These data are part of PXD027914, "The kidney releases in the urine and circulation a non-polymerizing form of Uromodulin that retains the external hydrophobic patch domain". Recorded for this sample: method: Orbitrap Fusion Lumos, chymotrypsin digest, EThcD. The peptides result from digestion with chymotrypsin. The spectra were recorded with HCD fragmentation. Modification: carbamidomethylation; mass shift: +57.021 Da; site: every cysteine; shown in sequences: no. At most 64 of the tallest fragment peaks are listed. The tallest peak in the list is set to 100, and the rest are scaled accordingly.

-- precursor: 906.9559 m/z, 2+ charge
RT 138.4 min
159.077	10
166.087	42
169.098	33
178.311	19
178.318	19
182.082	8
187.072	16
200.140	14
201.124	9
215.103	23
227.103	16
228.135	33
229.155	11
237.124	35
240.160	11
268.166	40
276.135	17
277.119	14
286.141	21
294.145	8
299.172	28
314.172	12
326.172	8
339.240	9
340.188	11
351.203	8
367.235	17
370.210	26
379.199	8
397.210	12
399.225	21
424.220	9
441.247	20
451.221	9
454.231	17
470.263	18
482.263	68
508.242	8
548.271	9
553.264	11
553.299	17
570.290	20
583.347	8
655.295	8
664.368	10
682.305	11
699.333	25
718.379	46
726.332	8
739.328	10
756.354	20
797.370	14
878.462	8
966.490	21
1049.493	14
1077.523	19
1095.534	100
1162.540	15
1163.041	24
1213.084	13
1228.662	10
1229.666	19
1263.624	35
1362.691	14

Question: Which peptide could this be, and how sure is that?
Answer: NLAAAEEGPLEPAVVDAF
Posterior probability: 99%
Other contenders: nothing close

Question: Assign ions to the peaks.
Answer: 166.09 is y1 | 237.12 is y2 | 451.22 is y4 | 718.38 is y7 | 228.14 is b2 | 299.17 is b3 | 370.21 is b4 | 441.25 is b5 | 570.29 is b6 | 699.33 is b7 | 756.35 is b8 | 966.49 is b10 | 1095.53 is b11 | 1263.62 is b13 | 1362.69 is b14 | 424.22 is b5-NH3 | 553.26 is b6-NH3 | 682.31 is b7-NH3 | 739.33 is b8-NH3 | 1077.52 is b11-H2O | 200.14 is a2 | 159.08 is int EG-CO | 169.10 is int PA | 187.07 is int EG | 215.10 is int VD | 227.10 is int EP | 268.17 is int GPL | 286.14 is int VDA | 314.17 is int VVD | 340.19 is int PLE | 367.24 is int PAVV | 397.21 is int EGPL | 482.26 is int PAVVD | 553.30 is int PAVVDA

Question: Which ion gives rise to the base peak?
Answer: The annotation at m/z 1095.534 is b11, which stands for the first 11 residues (NLAAAEEGPLE), charge 1+.

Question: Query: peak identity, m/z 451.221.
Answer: The ion at m/z 451.221 is y4, corresponding to the last 4 residues (VDAF), charge 1+.

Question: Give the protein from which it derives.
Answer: Aldo-keto reductase family 7 member A3 (AKR7A3, O95154), residues 298 to 315 (shared; other genes: 1).